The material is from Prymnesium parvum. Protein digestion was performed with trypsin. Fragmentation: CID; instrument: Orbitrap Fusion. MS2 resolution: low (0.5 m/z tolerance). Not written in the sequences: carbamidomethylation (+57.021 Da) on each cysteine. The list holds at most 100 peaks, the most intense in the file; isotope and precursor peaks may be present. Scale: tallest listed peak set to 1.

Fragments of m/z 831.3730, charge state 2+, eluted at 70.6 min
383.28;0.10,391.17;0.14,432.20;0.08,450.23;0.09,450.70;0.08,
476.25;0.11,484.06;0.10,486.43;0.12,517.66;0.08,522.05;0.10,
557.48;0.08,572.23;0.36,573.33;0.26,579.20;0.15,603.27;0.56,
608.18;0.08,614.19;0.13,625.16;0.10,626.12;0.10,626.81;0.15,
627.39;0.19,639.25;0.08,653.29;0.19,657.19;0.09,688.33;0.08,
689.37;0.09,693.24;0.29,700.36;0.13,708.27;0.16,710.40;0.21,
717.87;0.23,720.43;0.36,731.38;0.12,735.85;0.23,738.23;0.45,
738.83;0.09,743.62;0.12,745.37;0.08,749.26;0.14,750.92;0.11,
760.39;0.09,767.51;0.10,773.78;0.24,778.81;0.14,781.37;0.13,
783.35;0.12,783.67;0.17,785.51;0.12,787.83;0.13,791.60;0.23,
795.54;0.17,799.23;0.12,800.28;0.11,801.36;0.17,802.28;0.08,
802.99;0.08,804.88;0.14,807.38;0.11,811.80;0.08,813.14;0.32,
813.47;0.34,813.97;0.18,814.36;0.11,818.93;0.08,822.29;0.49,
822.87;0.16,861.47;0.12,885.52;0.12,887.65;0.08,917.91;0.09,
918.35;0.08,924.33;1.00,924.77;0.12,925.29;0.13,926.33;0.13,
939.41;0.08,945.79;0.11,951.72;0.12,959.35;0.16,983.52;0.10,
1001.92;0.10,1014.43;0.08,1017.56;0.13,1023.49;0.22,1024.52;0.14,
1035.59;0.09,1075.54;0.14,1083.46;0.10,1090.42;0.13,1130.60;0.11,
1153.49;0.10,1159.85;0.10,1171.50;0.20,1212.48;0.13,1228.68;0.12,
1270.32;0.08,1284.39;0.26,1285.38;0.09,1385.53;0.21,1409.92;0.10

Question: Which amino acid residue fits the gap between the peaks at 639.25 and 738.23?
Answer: The interval measures 98.98 and matches valine (V), residue mass 99.07.

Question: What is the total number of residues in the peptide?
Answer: Peptide length = 15 residues.

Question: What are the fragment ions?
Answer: y4-H2O = 432.20, y4 = 450.23, y5 = 579.20, b6 = 639.25, y6 = 708.27, b7-H2O = 720.43, b7 = 738.23, b8-H2O = 807.38, prec-H2O++ = 822.29, y8 = 924.33, y9 = 1023.49, y9 isotope = 1024.52, b10 = 1083.46, b11 = 1212.48, y12 = 1284.39, y12 isotope = 1285.38, y13 = 1385.53

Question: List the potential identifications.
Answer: YITGGFVSEEEAGM[Oxidation]R
Confidence: very strong, 99%

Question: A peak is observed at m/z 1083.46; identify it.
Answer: The ion b10 accounts for m/z 1083.46: the first 10 residues (YITGGFVSEE), charge 1+.

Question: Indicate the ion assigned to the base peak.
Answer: The peak at m/z 924.33 is assigned to y8, which represents the last 8 residues (SEEEAGMR), charge 1+.

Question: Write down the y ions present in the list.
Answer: y4, y5, y6, y8, y9, y12 and y13.

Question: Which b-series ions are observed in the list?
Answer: b6, b7, b10 and b11.